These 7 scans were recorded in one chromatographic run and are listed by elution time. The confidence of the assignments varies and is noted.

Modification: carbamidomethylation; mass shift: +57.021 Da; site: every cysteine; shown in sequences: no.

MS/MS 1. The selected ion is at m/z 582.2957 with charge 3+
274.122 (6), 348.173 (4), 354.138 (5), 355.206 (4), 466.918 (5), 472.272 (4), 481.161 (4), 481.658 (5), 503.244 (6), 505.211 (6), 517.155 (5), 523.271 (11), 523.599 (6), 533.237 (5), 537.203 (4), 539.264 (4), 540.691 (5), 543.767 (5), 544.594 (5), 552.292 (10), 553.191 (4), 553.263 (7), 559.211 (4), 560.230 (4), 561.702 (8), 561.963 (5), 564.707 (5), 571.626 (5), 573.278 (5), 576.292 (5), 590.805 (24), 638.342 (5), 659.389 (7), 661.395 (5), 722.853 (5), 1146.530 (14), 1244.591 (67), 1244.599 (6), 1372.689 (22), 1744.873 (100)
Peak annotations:
ion	m/z
y5	553.263
y11	1244.591
y12	1372.689
b2	274.122
prec-H2O³⁺	576.292
prec	1744.873
Assignment: LCVKPPERPDTM[Oxidation]TGK, 0.90
Formula: C73H125N21O24S2
Calculated mass: 1743.8648 Da
From protein: Ferrous iron transport protein B (CCNA_00749, A0A0H3C5G5)
Neutral mass: 1743.865 Da
Residues whose order the peaks leave open: L1-C2, P5-D10, T11-K15

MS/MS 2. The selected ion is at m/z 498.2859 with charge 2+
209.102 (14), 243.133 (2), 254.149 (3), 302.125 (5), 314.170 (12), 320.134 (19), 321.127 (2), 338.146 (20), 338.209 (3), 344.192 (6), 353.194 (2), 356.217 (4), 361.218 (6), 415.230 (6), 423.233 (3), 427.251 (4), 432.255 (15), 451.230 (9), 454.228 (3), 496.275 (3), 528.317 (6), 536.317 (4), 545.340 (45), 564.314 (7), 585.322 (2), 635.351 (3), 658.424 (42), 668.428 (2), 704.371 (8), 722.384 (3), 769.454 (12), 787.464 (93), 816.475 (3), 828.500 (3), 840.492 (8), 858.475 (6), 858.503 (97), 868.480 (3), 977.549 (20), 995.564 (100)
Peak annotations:
ion	m/z
y3	361.218
y4	432.255
y5	545.340
y6	658.424
y7	787.464
y8	858.503
b2	209.102
b3	338.146
b4	451.230
b5	564.314
b6	635.351
b7	722.384
y3-NH3	344.192
y4-NH3	415.230
y5-NH3	528.317
y7-H2O	769.454
y8-H2O	840.492
b3-H2O	320.134
b7-H2O	704.371
a4	423.233
a5	536.317
prec	995.564
EI internal	243.133
AEI internal	314.170
EII-H2O internal	338.209
EII internal	356.217
AEII internal	427.251
Assignment: HAEIIASVR, 0.99
Formula: C43H74N14O13
Calculated mass: 994.5560 Da
From protein: Fructose-1,6-bisphosphatase (glpX, A0A0H3C840)
Neutral mass: 994.557 Da
Residues whose order the peaks leave open: V8-R9

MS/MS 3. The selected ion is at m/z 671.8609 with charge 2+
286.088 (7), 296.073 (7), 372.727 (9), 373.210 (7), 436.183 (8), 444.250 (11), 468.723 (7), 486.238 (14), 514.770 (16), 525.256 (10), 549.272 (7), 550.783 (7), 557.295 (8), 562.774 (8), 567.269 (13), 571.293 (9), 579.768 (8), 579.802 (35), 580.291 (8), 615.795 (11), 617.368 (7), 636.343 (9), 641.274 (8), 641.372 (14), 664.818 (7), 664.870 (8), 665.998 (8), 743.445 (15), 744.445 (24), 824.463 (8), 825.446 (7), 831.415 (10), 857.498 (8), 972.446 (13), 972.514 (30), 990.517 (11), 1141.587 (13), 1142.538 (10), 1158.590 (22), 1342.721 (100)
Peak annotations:
ion	m/z
y6	743.445
y8	972.514
y9	1158.590
y9²⁺	579.802
y10²⁺	636.343
b4	486.238
y9-NH3²⁺	571.293
prec	1342.721
Assignment: ALWDNPETLKR, 0.99
Formula: C60H95N17O18
Calculated mass: 1341.7041 Da
From protein: D-xylose 1-dehydrogenase (CCNA_03172, A0A0H3CCJ8)
Neutral mass: 1341.707 Da
Residues whose order the peaks leave open: P6-R11

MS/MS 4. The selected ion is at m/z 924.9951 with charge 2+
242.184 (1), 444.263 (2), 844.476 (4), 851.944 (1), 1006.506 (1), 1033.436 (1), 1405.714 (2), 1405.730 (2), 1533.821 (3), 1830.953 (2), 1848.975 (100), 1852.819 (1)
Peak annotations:
ion	m/z
y8	844.476
y13	1405.714
y14	1533.821
b4	444.263
b16²⁺	851.944
y2-H2O	242.184
prec	1848.975
Assignment: AMIKPSEFTPATSDLLK, 0.90
Formula: C83H137N19O26S
Calculated mass: 1847.9703 Da
From protein: Probable coniferyl aldehyde dehydrogenase (calB, Q9A777)
Neutral mass: 1847.976 Da
Residues whose order the peaks leave open: A1-I3, P5-T9, P10-L16

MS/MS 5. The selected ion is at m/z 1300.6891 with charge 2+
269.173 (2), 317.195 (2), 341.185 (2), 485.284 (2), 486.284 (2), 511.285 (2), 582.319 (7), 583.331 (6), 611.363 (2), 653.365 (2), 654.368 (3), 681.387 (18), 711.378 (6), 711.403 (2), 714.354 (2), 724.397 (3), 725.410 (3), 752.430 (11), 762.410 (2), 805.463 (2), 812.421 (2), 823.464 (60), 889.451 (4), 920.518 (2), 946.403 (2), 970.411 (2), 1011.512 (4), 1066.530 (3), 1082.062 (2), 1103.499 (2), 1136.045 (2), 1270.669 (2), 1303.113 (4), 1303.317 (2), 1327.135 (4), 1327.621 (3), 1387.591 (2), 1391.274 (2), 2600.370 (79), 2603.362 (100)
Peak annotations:
ion	m/z
y3	317.195
y5	485.284
y7	711.378
y8	812.421
y10	1011.512
y17²⁺	889.451
b6	511.285
b7	582.319
b8	681.387
b9	752.430
b10	823.464
b11	920.518
b10-H2O	805.463
Assignment: VAPATAAVAAPPAWIMAQATPEPAAAR, 0.90
Formula: C117H186N32O33S
Calculated mass: 2599.3581 Da
From protein: DNA 3'-5' helicase (addA, A0A0H3CCR6)
Neutral mass: 2599.364 Da
Residues whose order the peaks leave open: V1-A6, P12-A17, Q18-A19, P21-E22, P23-A24, A25-R27

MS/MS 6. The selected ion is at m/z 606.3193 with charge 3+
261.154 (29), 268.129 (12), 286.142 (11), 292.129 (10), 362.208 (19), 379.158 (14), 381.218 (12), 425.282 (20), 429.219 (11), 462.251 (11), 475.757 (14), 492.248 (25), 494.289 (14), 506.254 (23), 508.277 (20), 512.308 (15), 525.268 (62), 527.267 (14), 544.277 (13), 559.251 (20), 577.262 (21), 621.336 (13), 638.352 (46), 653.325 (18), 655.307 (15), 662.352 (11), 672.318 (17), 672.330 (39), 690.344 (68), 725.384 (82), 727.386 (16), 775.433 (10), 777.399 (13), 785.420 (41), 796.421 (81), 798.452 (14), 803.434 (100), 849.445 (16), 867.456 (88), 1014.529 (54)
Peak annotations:
ion	m/z
y2	261.154
y3	362.208
y4	525.268
y5	638.352
y6	725.384
y7	796.421
y8	867.456
y9	1014.529
b2	292.129
b3	379.158
b5	577.262
b6	690.344
b7	803.434
y8-H2O	849.445
b5-H2O	559.251
b6-H2O	672.330
b7-H2O	785.420
a6	662.352
a7	775.433
SPT-H2O internal	268.129
SPT internal	286.142
LYTN internal	492.248
Assignment: YQSPTILFAASLYTNK, 0.99
Formula: C85H129N19O25
Calculated mass: 1815.9407 Da
From protein: TonB-dependent receptor (CCNA_00210, A0A0H3C4Q2)
Neutral mass: 1815.936 Da
Residues whose order the peaks leave open: Y1-Q2, P4-T5, N15-K16

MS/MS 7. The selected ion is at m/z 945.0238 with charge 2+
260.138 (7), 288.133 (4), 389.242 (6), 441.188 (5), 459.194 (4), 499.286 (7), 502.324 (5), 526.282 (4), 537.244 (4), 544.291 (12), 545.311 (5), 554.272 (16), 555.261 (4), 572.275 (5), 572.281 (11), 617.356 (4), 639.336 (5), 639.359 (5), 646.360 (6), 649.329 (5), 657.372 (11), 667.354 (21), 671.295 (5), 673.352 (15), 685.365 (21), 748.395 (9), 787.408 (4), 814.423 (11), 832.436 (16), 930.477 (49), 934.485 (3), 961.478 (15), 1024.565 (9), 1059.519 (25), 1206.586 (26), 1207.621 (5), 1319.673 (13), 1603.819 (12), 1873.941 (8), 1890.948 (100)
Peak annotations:
ion	m/z
y10	1024.565
b6	667.354
b6-H2O	649.329
b7-H2O	748.395
Assignment: [Gln->pyro-Glu]-QVQINTVVPALAPAEVEK, 0.60 or PIDDVMLFARVRSLTR, 0.10
Neutral mass: 1888.033 Da
Another precursor seems to contribute: TWGGGLLFEPTDDIEIK (2+), giving b2 288.133, y3 389.242, y4 502.324, b6 572.281, b7 685.365, b8 832.436, y8 930.477, b9 961.478, y9 1059.519, y10 1206.586, y11 1319.673, y15 1603.819

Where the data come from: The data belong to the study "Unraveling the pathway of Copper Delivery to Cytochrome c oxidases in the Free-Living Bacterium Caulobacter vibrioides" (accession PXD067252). Taxonomy: Caulobacter vibrioides NA1000. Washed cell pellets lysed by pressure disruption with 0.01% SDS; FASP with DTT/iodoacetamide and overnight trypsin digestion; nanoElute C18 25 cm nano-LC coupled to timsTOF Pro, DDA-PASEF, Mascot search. The sample: strain: NA1000; material: whole cells. Protease used: trypsin. Run on timsTOF Pro.